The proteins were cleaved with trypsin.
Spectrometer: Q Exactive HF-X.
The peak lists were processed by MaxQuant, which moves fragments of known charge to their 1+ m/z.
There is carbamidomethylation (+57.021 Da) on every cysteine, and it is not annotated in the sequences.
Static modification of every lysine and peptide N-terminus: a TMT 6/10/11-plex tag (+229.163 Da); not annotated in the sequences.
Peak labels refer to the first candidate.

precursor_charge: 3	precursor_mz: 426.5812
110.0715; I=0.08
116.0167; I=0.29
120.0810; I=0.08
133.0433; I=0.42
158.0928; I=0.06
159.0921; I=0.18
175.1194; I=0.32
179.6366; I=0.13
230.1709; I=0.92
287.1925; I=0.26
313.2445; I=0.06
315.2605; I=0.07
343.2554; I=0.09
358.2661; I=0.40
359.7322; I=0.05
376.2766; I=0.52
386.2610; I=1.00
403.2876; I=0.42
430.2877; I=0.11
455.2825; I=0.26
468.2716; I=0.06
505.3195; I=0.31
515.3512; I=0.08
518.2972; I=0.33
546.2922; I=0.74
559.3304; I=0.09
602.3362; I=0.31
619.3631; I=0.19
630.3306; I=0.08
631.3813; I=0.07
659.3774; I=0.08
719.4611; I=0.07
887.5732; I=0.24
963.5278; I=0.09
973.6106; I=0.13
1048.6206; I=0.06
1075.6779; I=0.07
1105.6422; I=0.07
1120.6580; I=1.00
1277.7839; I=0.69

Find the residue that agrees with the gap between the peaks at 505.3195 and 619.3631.
The observed gap, 114.0436, agrees with the residue mass of asparagine (N), 114.0429.

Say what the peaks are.
- imm(C(cam)), 133.0433
- tag ion, 230.1709
- b1, 287.1925
- a2, 358.2661
- y1, 376.2766
- b2, 386.2610
- y2, 505.3195
- a3, 518.2972
- b3, 546.2922
- y3-NH3, 602.3362
- y3, 619.3631
- a4, 631.3813
- b4, 659.3774

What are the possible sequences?
GVCLNEK
Confidence: confident